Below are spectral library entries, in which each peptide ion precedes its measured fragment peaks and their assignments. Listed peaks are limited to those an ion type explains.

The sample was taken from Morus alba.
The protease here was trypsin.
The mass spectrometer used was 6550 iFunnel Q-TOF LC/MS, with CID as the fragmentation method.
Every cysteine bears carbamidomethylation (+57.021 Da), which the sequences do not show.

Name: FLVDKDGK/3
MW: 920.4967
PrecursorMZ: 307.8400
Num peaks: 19
72.081 129 immonium V
84.080 222 immonium K-NH3
86.097 339 immonium L/I
87.099 81 immonium L/I 13C
120.080 815 immonium F
147.112 107 y1+
187.105 24 y2-NH3+
215.615 88 y4-NH3++
233.167 338 a2+
261.161 64 b2+
281.644 95 y5++
319.160 50 y3+
331.178 999 y6++
387.724 284 y7++
447.247 23 y4+
458.223 87 int VDKD
544.262 19 y5-H2O+
562.285 217 y5+
661.343 53 y6+
P(correct): 99%

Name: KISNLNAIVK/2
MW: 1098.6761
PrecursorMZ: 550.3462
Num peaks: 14
72.078 101 immonium V
84.079 864 immonium K-NH3
86.093 249 immonium L/I
129.101 999 y1-H2O+
147.110 494 y1+
214.193 146 a2+
224.172 85 b2-H2O+
427.751 143 b8++
538.327 230 b5-H2O+
541.834 213 parent-NH3++
544.339 251 y5+
657.435 102 y6+
858.513 530 y8+
971.586 309 y9+
P(correct): 99%

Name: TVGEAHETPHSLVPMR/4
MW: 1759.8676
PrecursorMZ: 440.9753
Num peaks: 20
72.080 277 immonium V
84.043 122 immonium E-H2O
110.069 238 immonium H
173.127 999 a2+
183.112 57 b2-H2O+
201.122 158 b2+
338.180 71 int HSL
351.708 57 y6++
368.156 70 int HET
403.214 188 y3+
411.225 45 y7-H2O++
420.228 35 y7++
436.721 62 parent-NH3++++
519.275 35 y9++
520.925 795 y14+++
530.244 115 b10++
553.940 63 y15+++
615.364 43 y5+
687.845 60 y12++
702.402 54 y6+
P(correct): 99%